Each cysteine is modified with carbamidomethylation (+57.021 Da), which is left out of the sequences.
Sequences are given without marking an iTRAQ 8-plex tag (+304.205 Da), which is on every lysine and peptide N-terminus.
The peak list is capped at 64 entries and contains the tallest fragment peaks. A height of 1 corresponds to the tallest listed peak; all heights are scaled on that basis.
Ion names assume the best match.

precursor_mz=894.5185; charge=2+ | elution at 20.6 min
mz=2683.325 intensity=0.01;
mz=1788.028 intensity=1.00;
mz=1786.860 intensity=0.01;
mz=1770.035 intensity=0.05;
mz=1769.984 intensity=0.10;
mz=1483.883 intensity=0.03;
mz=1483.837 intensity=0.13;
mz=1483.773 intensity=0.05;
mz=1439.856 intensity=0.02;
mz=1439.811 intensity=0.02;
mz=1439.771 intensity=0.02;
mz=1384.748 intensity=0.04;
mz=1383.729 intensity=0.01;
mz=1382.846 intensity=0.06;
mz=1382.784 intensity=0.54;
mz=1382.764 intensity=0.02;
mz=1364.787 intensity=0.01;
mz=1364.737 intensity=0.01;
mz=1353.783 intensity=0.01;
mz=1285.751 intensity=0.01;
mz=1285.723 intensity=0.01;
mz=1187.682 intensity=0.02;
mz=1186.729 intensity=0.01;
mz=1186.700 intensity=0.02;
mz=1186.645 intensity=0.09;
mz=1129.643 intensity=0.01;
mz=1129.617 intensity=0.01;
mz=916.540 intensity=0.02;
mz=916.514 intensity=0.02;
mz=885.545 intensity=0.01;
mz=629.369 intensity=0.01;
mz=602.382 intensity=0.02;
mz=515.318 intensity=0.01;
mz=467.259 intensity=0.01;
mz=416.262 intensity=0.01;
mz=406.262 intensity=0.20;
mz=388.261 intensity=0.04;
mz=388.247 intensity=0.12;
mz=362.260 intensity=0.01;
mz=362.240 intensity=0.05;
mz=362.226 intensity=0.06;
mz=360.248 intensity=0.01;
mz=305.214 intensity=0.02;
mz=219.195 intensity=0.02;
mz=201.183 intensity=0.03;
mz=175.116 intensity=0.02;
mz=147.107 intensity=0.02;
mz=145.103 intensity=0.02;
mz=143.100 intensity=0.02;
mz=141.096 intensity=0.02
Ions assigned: y1 +R (175.116); y3 +QL (416.262); y5 +NV (629.369); y8 +SSL (916.514); y11 +GGV (1129.643); y12 +G (1186.645); y13 +V (1285.723); y14 +P (1382.784); b1 +T (406.262); b3 +PV (602.382); y14-H2O (1364.787); prec (1788.028); int(PVGGGV) (467.259); intact tag (305.214)
Assignment: TPVGGGVSSLNVQLR, confident
Formula: C70[13C]7H134N23[15N]O24
Matched intensity: 64%
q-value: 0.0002
Stretches of unproven order: G5-V7, S8-L10, N11-V12, Q13-L14

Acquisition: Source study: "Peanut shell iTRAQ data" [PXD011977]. The sample comes from Arachis hypogaea. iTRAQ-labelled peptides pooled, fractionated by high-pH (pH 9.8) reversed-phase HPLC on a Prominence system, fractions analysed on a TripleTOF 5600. Conditions of this sample: run type: fraction series; material: shell; extract: high-pH reversed-phase peptide fraction; itraq channels: mixed treatment conditions. Digestion enzyme: trypsin. Measured on TripleTOF 5600.